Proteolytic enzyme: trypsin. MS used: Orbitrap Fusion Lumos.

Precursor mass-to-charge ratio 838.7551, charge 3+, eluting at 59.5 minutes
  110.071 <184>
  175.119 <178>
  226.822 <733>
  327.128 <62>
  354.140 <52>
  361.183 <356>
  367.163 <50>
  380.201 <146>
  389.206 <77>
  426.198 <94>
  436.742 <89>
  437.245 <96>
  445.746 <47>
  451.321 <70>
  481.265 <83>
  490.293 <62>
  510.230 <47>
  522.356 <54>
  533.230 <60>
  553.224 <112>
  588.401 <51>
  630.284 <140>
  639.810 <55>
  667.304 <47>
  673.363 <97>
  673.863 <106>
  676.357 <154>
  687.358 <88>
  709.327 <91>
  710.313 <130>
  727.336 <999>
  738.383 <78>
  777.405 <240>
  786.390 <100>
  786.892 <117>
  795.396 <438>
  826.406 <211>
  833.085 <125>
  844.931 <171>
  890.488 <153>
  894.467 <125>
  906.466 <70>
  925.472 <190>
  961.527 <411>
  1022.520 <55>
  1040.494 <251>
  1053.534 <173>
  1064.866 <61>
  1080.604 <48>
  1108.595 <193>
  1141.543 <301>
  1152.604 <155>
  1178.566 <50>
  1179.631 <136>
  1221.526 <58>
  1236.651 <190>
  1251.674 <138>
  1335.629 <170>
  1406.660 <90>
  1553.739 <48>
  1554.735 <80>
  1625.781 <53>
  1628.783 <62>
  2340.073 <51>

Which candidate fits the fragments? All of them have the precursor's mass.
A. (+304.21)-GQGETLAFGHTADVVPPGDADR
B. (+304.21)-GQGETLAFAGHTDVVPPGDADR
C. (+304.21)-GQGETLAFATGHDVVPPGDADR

B
Series b and y, matched ions: 19 for A, 25 for B and 21 for C.

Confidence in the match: very strong, 99%
Fragment annotation: imm H = 110.071, y1 = 175.119, internal HTD = 354.140, y3 = 361.183, internal PPGD = 367.163, b2 = 490.293, y5 = 533.230, internal PPGDAD = 553.224, y6 = 630.284, y12++ = 639.810, b4 = 676.357, b11++ = 687.358, y7-H2O = 709.327, y7-NH3 = 710.313, y7 = 727.336, b5 = 777.405, b13-H2O++ = 786.390, b13-H2O++ M+1 = 786.892, b13++ = 795.396, y8 = 826.406, precursor-NH3+++ = 833.085, b14++ = 844.931, b6 = 890.488, b15++ = 894.467, y9 = 925.472, b7 = 961.527, y10 = 1040.494, a8 = 1080.604, b8 = 1108.595, y11 = 1141.543, b9 = 1179.631, b10 = 1236.651, y13 = 1335.629, y14 = 1406.660, y15 = 1553.739, y15 M+1 = 1554.735